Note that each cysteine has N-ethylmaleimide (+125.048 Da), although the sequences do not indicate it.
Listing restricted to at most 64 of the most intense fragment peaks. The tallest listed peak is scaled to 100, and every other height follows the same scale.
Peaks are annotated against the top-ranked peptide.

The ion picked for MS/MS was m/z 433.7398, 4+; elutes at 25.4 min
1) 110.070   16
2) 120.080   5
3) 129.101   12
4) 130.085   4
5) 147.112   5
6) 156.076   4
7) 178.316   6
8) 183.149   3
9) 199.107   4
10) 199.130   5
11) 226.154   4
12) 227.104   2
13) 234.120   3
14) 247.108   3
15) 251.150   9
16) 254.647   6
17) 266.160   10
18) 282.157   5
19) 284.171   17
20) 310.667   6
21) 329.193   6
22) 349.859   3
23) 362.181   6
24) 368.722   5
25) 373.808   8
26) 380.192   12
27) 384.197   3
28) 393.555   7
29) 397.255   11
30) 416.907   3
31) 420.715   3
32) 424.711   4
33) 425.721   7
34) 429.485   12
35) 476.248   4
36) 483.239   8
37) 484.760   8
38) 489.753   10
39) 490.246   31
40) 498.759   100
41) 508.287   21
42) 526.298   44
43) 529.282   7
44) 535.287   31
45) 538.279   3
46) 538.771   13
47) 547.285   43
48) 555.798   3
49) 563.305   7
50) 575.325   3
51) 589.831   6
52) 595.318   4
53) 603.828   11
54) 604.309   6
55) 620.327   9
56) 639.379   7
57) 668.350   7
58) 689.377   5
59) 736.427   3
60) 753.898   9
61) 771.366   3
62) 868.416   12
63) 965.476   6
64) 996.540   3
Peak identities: b8²⁺ 498.759, y4 526.298, b9²⁺ 547.285, y13³⁺ 535.287, b8-NH3²⁺ 490.246, y4-H2O 508.287, y2 284.171, immonium H 110.070, b9-NH3²⁺ 538.771, p-NH3⁴⁺ 429.485, y1-H2O 129.101, internal ELH 380.192, b10²⁺ 603.828, y3 397.255, y2-H2O 266.160, b8-H2O²⁺ 489.753, y12²⁺ 753.898, internal LH 251.150, b13³⁺ 529.282, b11²⁺ 668.350, b7-NH3²⁺ 425.721, y5 639.379, internal ELH-H2O 362.181, y4-H2O²⁺ 254.647, y11²⁺ 689.377, y1 147.112, y6²⁺ 368.722, y3²⁺ 199.130, internal PE-CO 199.107, b2 226.154, b10-NH3²⁺ 595.318, y1-NH3 130.085, y6 736.427, b9-H2O²⁺ 538.279, y9²⁺ 575.325, y10³⁺ 416.907, internal PE 227.104
Likeliest peptide: KPEEVRQEPIELHK - almost certain
Formula: C76H126N22O24 | Calculated monoisotopic mass: 1730.9315 Da | Intensity explained: 78% | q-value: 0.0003

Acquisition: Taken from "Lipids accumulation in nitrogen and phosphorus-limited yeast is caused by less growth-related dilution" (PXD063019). Organisms in this study: Yarrowia lipolytica and Rhodotorula toruloides. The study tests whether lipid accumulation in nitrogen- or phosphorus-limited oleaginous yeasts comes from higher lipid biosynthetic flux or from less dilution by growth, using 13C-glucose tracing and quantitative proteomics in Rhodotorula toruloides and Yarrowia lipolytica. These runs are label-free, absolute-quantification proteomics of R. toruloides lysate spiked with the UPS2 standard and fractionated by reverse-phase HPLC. Experimental condition: strain: IFO0880; material: cells; method: label-free data-dependent acquisition, Orbitrap Fusion Lumos. Protein cleavage by trypsin. The fragments were produced by HCD.